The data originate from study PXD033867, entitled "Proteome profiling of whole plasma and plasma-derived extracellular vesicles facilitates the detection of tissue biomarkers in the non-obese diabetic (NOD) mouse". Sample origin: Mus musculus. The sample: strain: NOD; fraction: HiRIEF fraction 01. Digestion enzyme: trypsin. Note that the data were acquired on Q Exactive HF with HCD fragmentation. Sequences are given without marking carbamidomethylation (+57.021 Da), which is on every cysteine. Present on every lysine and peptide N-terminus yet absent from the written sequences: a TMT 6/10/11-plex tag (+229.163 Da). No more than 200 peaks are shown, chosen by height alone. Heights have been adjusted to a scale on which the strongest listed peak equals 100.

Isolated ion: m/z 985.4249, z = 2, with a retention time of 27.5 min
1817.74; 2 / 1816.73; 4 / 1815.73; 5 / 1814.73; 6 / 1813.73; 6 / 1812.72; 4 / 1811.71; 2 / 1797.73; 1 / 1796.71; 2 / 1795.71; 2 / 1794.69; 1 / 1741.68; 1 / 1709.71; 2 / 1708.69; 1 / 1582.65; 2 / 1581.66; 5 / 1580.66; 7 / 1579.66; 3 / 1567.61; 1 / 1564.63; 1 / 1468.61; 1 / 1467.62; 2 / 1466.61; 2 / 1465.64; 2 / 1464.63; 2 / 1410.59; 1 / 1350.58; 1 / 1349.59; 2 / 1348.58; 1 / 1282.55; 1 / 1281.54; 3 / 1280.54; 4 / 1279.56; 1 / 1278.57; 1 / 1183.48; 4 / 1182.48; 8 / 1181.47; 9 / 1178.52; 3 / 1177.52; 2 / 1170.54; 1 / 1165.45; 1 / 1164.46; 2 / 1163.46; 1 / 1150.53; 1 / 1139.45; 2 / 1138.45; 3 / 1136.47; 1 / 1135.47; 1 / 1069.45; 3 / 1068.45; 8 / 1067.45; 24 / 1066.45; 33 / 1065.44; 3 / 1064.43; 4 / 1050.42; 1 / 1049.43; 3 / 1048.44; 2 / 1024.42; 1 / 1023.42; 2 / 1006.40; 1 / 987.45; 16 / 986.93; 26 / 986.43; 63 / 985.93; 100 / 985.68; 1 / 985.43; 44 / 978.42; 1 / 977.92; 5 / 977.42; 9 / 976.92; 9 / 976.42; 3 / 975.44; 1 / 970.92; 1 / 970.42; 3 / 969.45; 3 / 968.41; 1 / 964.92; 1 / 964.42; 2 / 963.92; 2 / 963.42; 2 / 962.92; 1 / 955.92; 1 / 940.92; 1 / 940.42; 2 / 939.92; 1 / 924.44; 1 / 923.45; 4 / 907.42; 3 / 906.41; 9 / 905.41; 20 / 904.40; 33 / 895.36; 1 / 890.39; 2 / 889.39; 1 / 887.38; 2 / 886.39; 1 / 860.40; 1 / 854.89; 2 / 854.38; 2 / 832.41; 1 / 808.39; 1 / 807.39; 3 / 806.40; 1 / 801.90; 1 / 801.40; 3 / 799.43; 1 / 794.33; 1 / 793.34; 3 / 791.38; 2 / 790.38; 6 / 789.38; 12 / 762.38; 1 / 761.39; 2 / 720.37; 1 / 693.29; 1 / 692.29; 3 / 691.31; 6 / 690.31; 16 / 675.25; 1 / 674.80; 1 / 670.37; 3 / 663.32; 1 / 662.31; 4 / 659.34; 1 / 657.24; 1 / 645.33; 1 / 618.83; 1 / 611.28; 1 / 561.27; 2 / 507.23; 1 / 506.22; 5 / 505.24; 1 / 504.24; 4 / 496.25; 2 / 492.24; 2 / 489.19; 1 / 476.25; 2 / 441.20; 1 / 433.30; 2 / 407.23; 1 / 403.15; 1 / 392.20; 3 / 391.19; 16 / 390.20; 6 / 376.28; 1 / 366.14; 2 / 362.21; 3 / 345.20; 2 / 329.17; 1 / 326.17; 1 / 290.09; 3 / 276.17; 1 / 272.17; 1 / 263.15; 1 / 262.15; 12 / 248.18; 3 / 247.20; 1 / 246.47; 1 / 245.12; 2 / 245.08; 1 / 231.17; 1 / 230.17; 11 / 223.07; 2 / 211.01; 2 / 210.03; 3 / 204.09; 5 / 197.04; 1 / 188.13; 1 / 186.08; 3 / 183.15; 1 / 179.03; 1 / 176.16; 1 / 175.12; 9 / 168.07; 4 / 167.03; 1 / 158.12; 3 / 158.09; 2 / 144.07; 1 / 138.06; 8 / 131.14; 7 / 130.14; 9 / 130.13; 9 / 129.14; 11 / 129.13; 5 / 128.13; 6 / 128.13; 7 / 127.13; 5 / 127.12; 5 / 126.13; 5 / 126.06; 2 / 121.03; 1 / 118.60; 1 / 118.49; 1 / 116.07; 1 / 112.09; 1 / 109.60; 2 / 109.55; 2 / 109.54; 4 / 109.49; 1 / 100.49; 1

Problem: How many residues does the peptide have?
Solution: Residue count: 15.

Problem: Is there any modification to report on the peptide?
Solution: No, none to report.

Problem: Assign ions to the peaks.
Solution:
  175.12 y1 +R
  262.15 y2 +S
  391.19 y3 +E
  506.22 y4 +D
  793.34 y7 +TGE
  1066.45 y9 +CI
  1181.47 y10 +D
  1280.54 y11 +V
  1466.61 y13 +GE
  1580.66 y14 +N
  390.20 b1 +C
  504.24 b2 +N
  561.27 b3 +G
  690.31 b4 +E
  789.38 b5 +V
  904.40 b6 +D
  1064.43 b7 +C
  1177.52 b8 +I
  1278.57 b9 +T
  1464.63 b11 +GE
  1579.66 b12 +D
  1708.69 b13 +E
  158.09 y1-NH3
  245.12 y2-NH3
  489.19 y4-NH3
  675.25 y6-NH3
  889.39 y8-NH3
  1048.44 y9-H2O
  1049.43 y9-NH3
  1163.46 y10-H2O
  886.39 b6-H2O
  887.38 b6-NH3
  362.21 a1
  476.25 a2
  662.31 a4
  761.39 a5
  976.42 p-H2O 2+
  976.92 p-NH3 2+
  985.43 p 2+
  245.08 int. ED
  403.15 int. TGED
  112.09 immonium R-NH3
  230.17 tag ion
  126.13 tag reporter
  127.12 tag reporter
  127.13 tag reporter
  128.13 tag reporter
  128.13 tag reporter
  129.13 tag reporter
  129.14 tag reporter
  130.13 tag reporter
  130.14 tag reporter
  131.14 tag reporter
  231.17 tag ion isotope
  263.15 y2 isotope
  392.20 y3 isotope
  505.24 b2 isotope
  507.23 y4 isotope
  663.32 a4 isotope
  691.31 b4 isotope
  790.38 b5 isotope
  791.38 b5 2nd isotope
  794.33 y7 isotope
  905.41 b6 isotope
  906.41 b6 2nd isotope
  907.42 b6 3rd isotope
  977.42 p-NH3 2+ isotope
  977.92 p-NH3 2+ 2nd isotope
  978.42 p-NH3 2+ 3rd isotope
  985.93 p 2+ isotope
  986.43 p 2+ 2nd isotope
  986.93 p 2+ 3rd isotope
  1050.42 y9-NH3 isotope
  1065.44 b7 isotope
  1067.45 y9 isotope
  1068.45 y9 2nd isotope
  1069.45 y9 3rd isotope
  1178.52 b8 isotope
  1182.48 y10 isotope
  1183.48 y10 2nd isotope
  1279.56 b9 isotope
  1281.54 y11 isotope
  1282.55 y11 2nd isotope
  1465.64 b11 isotope
  1467.62 y13 isotope
  1468.61 y13 2nd isotope
  1581.66 y14 isotope
  1582.65 y14 2nd isotope

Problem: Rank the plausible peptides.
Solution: CNGEVDCITGEDESR, 0.99